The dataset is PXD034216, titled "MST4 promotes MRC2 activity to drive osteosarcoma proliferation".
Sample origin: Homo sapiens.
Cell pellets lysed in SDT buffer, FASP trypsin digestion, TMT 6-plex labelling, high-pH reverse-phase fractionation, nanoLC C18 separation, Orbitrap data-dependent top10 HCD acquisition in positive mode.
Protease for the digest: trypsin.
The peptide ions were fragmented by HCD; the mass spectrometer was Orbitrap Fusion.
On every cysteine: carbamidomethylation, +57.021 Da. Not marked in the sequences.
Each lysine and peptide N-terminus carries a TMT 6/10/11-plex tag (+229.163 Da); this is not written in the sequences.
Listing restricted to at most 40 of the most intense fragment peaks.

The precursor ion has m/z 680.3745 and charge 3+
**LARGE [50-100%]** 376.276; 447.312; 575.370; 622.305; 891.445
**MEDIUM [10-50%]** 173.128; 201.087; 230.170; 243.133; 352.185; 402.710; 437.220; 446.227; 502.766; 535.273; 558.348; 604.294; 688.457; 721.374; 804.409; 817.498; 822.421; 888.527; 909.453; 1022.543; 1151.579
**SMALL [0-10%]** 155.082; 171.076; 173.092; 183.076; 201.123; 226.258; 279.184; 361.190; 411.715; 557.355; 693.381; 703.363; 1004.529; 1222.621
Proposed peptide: SSMSVTSLEAELQAK, probability 99%
Mods: only the fixed ones | Chemical formula: C81[13C]8H153N19[15N]2O30S | Protein's organism: Homo sapiens | Stretches of unproven order: S1-M3
Interpreted peaks: y2 at 447.312; y3 at 575.370; y1 at 376.276; b7-H2O at 891.445; b4 at 622.305; b7 at 909.453; b5 at 721.374; y4 at 688.457; b6 at 822.421; cleaved tag at 230.170; y3-NH3 at 558.348; b4-H2O at 604.294; internal EA at 201.087; internal LE at 243.133; y6 at 888.527; b6-H2O at 804.409; b9 at 1151.579; y5 at 817.498; b3 at 535.273; b8 at 1022.543; internal VT-CO at 173.128; b8-H2O at 1004.529; a5 at 693.381; internal EA-H2O at 183.076; internal VT at 201.123; b10 at 1222.621; b5-H2O at 703.363; internal EA-CO at 173.092